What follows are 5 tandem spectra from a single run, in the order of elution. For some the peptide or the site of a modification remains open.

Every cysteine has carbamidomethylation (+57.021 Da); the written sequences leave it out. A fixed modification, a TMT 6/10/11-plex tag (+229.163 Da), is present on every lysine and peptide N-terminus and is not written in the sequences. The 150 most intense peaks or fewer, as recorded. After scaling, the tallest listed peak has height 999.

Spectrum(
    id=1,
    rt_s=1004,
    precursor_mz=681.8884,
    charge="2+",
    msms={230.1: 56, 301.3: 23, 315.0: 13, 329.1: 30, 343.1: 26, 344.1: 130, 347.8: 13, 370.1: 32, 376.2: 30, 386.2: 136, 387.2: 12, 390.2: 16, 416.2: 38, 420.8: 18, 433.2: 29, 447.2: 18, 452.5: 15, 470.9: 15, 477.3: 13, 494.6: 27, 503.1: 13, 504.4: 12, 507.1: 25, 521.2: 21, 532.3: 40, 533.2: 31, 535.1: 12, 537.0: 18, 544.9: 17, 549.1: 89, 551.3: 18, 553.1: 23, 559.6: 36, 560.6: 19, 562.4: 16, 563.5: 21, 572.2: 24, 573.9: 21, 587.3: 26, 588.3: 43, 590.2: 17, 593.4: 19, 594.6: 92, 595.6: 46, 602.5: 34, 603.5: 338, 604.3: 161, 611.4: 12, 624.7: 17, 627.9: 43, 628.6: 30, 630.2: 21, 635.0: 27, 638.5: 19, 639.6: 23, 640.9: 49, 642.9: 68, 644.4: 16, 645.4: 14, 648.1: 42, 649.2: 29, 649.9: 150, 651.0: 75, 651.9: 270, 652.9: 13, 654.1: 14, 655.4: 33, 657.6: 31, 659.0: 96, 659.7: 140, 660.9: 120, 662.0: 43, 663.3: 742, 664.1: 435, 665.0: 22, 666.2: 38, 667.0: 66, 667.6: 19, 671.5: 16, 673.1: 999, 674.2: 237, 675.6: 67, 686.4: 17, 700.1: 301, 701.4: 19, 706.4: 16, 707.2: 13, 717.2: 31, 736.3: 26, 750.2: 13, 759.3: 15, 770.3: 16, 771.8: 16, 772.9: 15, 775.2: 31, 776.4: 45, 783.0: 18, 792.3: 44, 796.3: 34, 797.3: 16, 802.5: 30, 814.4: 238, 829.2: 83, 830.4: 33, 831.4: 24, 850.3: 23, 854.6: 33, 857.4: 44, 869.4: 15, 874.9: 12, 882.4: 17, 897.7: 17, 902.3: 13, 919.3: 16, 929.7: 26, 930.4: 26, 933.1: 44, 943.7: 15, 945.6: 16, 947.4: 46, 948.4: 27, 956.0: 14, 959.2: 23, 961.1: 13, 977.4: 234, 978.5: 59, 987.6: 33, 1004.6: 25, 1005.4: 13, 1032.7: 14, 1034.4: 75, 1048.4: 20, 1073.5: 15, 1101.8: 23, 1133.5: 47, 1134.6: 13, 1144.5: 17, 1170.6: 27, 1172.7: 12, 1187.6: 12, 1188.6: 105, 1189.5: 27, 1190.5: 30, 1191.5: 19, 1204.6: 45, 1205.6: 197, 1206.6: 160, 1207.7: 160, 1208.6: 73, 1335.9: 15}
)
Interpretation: RYPPGTSLSR
Assignment confidence: 40%
Alternative assignments: TSNNGGGLGK, 20%; other, 40%
More than one peptide fits the precursor and some of the fragments.
Observed mass: 1361.762 Da
Marked peaks, taking the likeliest candidate: 717.2 is y7, 814.4 is y8, 977.4 is y9, 386.2 is b1, 549.1 is b2, 1188.6 is b9, 796.3 is y8-H2O, 532.3 is b2-NH3, 1170.6 is b9-H2O, 521.2 is a2, 673.1 is precursor-H2O^2, 387.2 is b1 13C, 978.5 is y9 13C, 1189.5 is b9 13C

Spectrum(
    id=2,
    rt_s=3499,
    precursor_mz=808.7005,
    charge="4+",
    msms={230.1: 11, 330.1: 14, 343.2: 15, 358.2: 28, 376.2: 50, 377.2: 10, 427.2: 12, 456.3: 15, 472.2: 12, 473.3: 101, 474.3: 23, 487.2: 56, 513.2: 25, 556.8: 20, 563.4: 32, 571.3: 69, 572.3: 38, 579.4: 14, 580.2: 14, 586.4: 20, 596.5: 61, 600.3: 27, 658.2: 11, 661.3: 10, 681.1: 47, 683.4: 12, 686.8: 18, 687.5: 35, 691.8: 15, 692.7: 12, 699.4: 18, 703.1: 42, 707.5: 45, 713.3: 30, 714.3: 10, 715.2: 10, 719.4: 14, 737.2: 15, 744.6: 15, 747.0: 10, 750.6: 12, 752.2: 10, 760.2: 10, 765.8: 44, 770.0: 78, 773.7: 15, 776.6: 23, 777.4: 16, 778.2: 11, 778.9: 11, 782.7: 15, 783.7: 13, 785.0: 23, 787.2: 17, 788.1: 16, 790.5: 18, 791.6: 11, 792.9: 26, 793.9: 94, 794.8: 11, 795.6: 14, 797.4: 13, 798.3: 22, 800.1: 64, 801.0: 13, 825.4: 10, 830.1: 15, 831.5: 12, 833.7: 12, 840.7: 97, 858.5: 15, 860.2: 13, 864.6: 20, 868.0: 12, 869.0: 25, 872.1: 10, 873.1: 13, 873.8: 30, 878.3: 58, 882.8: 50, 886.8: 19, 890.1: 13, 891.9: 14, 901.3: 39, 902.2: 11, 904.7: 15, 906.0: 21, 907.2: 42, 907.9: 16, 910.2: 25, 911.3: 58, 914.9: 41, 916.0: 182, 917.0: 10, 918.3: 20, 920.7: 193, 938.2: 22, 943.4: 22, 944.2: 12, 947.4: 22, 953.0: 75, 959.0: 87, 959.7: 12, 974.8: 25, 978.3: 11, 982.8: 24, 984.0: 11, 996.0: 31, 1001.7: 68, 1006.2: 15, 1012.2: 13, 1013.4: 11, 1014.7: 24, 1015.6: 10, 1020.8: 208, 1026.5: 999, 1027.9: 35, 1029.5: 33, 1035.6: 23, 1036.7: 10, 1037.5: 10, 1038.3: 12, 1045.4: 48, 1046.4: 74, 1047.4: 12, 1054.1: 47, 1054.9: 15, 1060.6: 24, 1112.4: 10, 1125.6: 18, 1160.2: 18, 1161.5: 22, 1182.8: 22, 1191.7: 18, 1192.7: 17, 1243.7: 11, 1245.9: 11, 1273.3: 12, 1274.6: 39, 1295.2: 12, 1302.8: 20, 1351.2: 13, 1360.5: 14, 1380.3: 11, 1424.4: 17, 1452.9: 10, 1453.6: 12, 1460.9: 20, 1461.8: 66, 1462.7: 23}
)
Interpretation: none found
Observed mass: 3230.773 Da

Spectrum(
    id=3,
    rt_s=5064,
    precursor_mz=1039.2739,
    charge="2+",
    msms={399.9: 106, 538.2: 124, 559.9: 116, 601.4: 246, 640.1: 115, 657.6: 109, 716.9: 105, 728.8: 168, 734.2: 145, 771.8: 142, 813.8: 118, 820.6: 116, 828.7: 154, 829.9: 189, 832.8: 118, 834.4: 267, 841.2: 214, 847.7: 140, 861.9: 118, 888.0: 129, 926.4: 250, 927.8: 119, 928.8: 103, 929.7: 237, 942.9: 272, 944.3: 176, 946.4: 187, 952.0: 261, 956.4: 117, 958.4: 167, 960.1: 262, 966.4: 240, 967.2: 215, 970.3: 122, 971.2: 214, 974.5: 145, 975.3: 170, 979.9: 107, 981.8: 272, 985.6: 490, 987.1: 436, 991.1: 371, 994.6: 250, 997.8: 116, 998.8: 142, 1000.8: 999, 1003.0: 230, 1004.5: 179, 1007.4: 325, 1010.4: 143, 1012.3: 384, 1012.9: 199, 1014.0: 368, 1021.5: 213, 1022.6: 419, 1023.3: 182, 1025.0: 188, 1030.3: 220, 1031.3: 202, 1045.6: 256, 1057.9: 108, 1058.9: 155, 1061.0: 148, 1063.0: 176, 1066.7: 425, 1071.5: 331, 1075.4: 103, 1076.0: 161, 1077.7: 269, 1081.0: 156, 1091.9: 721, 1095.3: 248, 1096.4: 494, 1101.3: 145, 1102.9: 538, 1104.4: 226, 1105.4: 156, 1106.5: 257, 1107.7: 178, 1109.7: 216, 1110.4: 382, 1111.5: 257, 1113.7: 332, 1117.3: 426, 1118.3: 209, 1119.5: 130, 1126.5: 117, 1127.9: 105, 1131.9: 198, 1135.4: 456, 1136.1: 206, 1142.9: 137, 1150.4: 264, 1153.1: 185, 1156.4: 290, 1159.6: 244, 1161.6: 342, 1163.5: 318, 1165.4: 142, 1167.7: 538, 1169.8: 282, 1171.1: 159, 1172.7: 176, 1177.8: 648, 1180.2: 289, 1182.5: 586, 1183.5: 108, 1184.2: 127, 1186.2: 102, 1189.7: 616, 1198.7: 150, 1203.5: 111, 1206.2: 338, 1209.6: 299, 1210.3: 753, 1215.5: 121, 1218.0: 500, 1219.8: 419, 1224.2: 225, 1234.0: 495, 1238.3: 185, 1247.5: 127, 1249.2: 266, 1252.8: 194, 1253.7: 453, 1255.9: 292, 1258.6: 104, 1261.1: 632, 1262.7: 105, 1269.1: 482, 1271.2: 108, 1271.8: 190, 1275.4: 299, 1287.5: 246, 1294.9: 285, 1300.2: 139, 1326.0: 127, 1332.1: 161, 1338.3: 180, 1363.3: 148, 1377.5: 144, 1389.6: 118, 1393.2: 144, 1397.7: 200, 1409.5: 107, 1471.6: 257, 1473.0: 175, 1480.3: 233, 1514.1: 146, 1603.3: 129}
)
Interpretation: not identified
Observed mass: 2076.533 Da

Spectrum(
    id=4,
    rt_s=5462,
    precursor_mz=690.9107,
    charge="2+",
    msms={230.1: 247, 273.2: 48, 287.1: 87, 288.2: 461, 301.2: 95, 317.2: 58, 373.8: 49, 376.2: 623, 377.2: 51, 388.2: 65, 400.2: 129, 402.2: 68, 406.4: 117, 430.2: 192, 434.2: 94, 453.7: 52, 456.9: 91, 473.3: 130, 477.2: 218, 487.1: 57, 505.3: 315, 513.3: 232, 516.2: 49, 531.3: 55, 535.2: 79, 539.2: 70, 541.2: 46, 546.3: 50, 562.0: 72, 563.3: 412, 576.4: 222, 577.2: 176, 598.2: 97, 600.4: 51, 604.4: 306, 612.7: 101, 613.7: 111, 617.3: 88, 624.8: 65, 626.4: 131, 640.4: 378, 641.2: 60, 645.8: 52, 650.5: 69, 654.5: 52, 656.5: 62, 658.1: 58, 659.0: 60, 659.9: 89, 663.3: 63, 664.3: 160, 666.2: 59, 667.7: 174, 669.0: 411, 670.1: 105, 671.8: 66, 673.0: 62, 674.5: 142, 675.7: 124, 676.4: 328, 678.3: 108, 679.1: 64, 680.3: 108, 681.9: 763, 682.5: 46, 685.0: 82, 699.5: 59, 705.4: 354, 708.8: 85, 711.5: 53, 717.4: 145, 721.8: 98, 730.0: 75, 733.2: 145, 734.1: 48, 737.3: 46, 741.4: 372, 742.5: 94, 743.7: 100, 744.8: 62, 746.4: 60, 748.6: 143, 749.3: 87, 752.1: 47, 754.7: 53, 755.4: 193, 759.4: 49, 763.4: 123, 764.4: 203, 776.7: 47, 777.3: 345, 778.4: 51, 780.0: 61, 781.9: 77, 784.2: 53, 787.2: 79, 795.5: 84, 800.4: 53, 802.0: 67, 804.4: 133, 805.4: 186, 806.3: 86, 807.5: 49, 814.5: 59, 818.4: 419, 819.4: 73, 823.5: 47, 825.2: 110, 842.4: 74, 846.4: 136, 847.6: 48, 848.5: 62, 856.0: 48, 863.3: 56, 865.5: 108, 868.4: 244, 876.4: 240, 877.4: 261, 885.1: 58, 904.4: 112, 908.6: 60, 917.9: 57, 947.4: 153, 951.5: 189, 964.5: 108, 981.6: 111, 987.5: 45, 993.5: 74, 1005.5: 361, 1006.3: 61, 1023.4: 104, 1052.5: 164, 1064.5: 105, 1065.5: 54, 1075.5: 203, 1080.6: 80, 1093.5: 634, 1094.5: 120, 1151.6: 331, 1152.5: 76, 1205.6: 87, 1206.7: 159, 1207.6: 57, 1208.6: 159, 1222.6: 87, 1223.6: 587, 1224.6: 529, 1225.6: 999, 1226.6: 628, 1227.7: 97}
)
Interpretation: GFETLVEK
Assignment confidence: 90%
Alternative assignments: none
Error: +0.2 ppm | Explained intensity: 22% | Observed mass: 1379.807 Da
Marked peaks: 376.2 is y1, 505.3 is y2, 604.4 is y3, 717.4 is y4, 818.4 is y5, 947.4 is y6, 287.1 is b1, 434.2 is b2, 563.3 is b3, 664.3 is b4, 777.3 is b5, 876.4 is b6, 1005.5 is b7, 800.4 is y5-H2O, 759.4 is b5-H2O, 987.5 is b7-H2O, 535.2 is a3, 681.9 is precursor-H2O^2, 377.2 is y1 13C, 778.4 is b5 13C, 819.4 is y5 13C

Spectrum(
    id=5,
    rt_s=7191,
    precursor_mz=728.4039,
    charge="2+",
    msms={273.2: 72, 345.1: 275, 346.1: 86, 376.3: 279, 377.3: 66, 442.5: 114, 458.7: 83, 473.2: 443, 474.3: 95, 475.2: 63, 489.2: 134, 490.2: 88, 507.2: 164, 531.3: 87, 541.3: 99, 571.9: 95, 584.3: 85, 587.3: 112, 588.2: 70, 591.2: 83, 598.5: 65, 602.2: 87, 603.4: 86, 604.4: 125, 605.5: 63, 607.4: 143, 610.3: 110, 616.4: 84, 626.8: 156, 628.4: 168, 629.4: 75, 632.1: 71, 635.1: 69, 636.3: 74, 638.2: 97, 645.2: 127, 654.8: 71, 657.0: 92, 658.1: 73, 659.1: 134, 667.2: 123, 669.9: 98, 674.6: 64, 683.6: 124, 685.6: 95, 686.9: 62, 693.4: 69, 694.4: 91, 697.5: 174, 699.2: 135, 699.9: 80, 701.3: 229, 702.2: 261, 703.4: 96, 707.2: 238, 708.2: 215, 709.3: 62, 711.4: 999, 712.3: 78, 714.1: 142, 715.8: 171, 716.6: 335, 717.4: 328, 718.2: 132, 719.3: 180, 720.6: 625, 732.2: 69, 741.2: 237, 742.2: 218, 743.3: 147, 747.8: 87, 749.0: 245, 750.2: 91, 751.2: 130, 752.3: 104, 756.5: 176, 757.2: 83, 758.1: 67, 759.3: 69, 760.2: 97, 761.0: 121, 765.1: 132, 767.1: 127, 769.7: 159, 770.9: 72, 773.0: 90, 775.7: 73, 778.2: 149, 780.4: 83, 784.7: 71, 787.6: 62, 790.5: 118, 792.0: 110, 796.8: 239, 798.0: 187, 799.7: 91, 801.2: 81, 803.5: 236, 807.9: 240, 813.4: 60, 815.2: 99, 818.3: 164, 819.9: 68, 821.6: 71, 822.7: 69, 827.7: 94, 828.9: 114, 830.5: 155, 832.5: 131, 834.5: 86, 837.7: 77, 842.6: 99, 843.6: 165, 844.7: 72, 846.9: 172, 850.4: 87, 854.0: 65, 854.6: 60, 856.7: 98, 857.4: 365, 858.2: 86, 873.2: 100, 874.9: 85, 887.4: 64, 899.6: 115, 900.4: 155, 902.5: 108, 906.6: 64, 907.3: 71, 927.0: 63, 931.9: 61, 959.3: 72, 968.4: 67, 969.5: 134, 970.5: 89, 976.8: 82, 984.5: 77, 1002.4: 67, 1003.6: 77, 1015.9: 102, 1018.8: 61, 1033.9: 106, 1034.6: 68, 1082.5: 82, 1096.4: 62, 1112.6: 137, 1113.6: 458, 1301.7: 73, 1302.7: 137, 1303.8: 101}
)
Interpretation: unidentified
Observed mass: 1454.793 Da

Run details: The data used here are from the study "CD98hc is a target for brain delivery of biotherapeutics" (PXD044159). Sample origin: Homo sapiens. The study engineers an Fc-based transport vehicle binding CD98hc (SLC3A2) to carry antibodies across the blood-brain barrier, and characterises its kinetics and biodistribution in knock-in mice and cynomolgus monkeys. These runs are TMT-multiplexed proteomics of isolated brain vessels (capillaries), likely used to profile membrane transporter targets such as CD98hc at the blood-brain barrier. The runs are two TMT sets, each split into 8 high-pH fractions. Peptides were produced with trypsin as the protease. Acquisition details: instrument Orbitrap Fusion, fragmentation CID. Fragments were measured at unit resolution, so match them within 0.5 m/z.